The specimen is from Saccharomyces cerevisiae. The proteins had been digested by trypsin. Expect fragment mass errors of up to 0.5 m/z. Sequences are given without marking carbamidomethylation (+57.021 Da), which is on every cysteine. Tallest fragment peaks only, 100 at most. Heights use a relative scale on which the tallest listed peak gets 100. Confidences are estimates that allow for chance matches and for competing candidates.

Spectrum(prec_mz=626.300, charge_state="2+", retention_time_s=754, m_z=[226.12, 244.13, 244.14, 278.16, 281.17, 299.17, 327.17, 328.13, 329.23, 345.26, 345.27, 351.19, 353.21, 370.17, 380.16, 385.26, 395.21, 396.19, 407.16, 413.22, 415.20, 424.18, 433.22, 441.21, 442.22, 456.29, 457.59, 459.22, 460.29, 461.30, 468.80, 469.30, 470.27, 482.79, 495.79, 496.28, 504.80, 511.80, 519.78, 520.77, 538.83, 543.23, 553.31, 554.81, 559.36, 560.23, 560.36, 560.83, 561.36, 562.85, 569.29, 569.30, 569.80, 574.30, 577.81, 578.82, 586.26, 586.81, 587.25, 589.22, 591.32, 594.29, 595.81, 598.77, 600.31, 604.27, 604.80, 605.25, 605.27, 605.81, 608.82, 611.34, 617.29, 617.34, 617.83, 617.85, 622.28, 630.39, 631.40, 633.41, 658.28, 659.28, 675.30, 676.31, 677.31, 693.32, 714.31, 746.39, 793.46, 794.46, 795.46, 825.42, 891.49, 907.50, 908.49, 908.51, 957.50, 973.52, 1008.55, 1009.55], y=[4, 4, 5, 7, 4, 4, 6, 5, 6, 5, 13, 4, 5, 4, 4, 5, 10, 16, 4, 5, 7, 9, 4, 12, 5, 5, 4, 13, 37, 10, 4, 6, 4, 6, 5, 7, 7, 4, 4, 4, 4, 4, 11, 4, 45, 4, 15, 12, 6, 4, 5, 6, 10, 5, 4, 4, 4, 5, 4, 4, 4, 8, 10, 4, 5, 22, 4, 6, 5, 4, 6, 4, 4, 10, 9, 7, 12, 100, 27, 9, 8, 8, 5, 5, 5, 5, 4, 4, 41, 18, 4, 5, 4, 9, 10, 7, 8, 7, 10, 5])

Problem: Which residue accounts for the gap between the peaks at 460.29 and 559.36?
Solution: A gap of 99.07 fits valine (V), residue mass 99.07.

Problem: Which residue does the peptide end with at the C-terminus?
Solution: R, that is, arginine.

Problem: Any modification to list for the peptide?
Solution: No, none to report.

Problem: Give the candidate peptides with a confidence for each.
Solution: ENTNYAVDLGR
P(correct): 0.99

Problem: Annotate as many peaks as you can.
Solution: 226.12 [b2-H2O+]; 244.14 [b2+]; 345.27 [y3+ or b3+]; 441.21 [b4-H2O+]; 459.22 [b4+]; 460.29 [y4+]; 461.30 [y4+ iso1]; 559.36 [y5+]; 560.23 [y5+ iso1]; 594.29 [a5+]; 604.27 [b5-H2O+]; 617.34 [prec-H2O++]; 622.28 [b5+]; 630.39 [y6+]; 631.40 [y6+ iso1]; 675.30 [b6-H2O+]; 676.31 [b6-NH3+]; 693.32 [b6+]; 793.46 [y7+]; 794.46 [y7+ iso1]; 907.50 [y8+]; 1008.55 [y9+]; 1009.55 [y9+ iso1]